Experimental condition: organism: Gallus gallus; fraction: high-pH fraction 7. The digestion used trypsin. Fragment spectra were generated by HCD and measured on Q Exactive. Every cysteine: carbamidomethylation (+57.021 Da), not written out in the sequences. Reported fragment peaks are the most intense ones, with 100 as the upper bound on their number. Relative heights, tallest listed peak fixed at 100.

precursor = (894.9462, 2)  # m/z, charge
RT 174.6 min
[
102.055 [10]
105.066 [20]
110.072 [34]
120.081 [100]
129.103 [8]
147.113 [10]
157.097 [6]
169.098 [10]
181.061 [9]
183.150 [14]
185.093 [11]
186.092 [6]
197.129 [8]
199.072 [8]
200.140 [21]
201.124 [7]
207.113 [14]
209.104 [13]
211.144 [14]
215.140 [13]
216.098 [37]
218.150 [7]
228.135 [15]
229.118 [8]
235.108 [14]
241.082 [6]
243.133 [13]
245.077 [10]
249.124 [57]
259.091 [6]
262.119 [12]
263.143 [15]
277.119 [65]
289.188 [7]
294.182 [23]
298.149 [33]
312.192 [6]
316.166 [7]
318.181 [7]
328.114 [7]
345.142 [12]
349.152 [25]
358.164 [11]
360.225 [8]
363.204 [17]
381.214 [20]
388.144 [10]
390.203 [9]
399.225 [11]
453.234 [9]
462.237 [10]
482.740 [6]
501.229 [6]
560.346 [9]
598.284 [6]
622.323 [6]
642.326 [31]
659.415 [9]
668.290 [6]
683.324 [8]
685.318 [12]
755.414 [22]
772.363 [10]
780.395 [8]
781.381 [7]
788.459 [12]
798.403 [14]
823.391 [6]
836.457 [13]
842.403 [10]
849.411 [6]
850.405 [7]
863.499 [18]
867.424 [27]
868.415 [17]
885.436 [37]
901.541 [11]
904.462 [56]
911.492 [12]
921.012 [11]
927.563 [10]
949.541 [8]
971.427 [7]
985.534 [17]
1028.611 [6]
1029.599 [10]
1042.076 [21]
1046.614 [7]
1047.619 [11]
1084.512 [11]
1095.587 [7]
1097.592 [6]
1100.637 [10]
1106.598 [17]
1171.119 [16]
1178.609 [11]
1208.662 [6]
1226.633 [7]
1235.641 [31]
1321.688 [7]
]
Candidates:
- SPITGNDLSPPVSFNLM, 90%
Molecular formula: C79H125N19O26S | Calculated mass: 1787.8764 Da | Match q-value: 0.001 | Precursor neutral mass: 1787.878 Da | Termini: one end was not made by the enzyme | Stretches of unproven order: S1-P2, I3-T4, G5-D7, P10-V12, S13-N15, L16-M17
Peak annotations: 120.081 is F immonium, 157.097 is a2, 185.093 is b2, 263.143 is y2, 294.182 is int(PPV), 312.192 is int(PIT), 349.152 is int(SFN), 381.214 is b4-H2O, 388.144 is int(TGND), 399.225 is b4, 462.237 is int(SFNL), 598.284 is int(PITGND), 642.326 is int(PPVSFN), 668.290 is b7-NH3, 685.318 is b7, 780.395 is b8-H2O, 781.381 is b8-NH3, 798.403 is b8, 867.424 is b9-H2O, 868.415 is b9-NH3, 885.436 is b9, 904.462 is y8, 1178.609 is b12